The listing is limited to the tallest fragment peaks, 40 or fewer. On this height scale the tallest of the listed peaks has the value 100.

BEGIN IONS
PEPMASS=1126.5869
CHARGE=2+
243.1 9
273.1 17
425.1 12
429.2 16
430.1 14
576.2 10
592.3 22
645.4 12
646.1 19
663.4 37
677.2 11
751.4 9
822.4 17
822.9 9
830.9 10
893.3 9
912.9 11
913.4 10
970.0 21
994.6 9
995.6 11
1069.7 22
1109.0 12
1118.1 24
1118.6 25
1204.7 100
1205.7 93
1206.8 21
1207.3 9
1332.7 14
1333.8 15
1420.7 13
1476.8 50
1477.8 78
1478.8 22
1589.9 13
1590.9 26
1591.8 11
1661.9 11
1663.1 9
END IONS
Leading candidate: NAQN[Deamidated]YAIGSKPLTAALNVYSR [moderate, 80%] / N[Deamidated]AQNYAIGSKPLTAALNVYSR [very weak, 10%] / NAQ[Deamidated]NYAIGSKPLTAALNVYSR [very weak, 5%]
The site of the modification is ambiguous.
Neutral mass: 2251.159 Da
Assigned peaks (first sequence): {"429.2": "b4", "592.3": "b5", "645.4": "b6-H2O", "663.4": "b6", "751.4": "y6", "822.4": "y7", "830.9": "y16 2+", "893.3": "y8", "970.0": "y18 2+", "994.6": "y9", "1069.7": "y20 2+", "1118.6": "parent-NH3 2+", "1204.7": "y11", "1205.7": "y11 isotope", "1332.7": "y12", "1476.8": "y14", "1589.9": "y15"}

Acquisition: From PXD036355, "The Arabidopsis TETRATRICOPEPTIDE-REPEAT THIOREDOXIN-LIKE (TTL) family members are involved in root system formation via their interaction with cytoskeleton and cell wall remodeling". Derived from Arabidopsis thaliana. Recorded for this sample: material: seedlings (2-week-old); extract: anti-GFP immunoprecipitate. The protein sample was treated with trypsin for digestion. MS used: Orbitrap Fusion. Expect fragment mass errors of up to 0.5 m/z.